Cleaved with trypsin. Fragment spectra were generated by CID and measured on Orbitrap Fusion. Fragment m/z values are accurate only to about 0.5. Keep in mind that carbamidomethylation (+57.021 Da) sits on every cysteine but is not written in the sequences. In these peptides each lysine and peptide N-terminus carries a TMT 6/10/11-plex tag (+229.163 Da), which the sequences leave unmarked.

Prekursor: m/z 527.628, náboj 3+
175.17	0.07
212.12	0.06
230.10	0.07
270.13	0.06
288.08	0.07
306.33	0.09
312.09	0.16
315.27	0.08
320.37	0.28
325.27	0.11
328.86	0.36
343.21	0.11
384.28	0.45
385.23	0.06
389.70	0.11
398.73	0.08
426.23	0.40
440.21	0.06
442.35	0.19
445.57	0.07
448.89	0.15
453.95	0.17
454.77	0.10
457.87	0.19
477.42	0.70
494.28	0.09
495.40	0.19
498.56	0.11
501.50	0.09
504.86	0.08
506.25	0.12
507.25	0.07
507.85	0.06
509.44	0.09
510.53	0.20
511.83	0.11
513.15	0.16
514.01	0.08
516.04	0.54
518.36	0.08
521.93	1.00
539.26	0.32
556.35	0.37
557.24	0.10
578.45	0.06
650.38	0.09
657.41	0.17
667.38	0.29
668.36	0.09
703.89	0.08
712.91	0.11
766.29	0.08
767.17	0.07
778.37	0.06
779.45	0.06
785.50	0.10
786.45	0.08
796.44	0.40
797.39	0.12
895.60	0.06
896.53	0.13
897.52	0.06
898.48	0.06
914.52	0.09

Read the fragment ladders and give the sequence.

The precursor, m/z 527.628 with charge state 3+, has neutral mass 1579.862 Da.

Series: y; read from: C-terminus; start: water plus a proton (19.018):
y1 175.17: +156.15 = R
y2 312.09: +136.92 = H
y3 426.23: +114.14 = N
y4 539.26: +113.03 = L/I
y5 667.38: +128.12 = Q
y6 796.44: +129.06 = E
Last y ion to whole peptide (MH+): 784.43 = an unassigned stretch

In the b series, reading runs from the N-terminus and begins at a proton (1.007):
b1 343.21: +342.20 = L/I with the terminal +229.16
b2 442.35: +99.14 = V
b3 556.35: +114.00 = N
b4 657.41: +101.06 = T
b5 785.50: +128.09 = Q
b6 914.52: +129.02 = E

The matched peptide is IVNTQEQLNHR, calculated mass 1579.863 Da. Telling L from I takes more than these masses.

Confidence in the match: 0.99
Explained peaks: 175.17 -> y1, 312.09 -> y2, 426.23 -> y3, 539.26 -> y4, 270.13 -> y4^2, 667.38 -> y5, 796.44 -> y6, 398.73 -> y6^2, 343.21 -> b1, 442.35 -> b2, 556.35 -> b3, 657.41 -> b4, 785.50 -> b5, 914.52 -> b6, 457.87 -> b6^2, 578.45 -> b8^2, 703.89 -> b10^2, 650.38 -> y5-NH3, 778.37 -> y6-H2O, 384.28 -> b5-H2O^2, 896.53 -> b6-H2O, 448.89 -> b6-H2O^2, 315.27 -> a1, 557.24 -> b3 iso1, 668.36 -> y5 iso1, 797.39 -> y6 iso1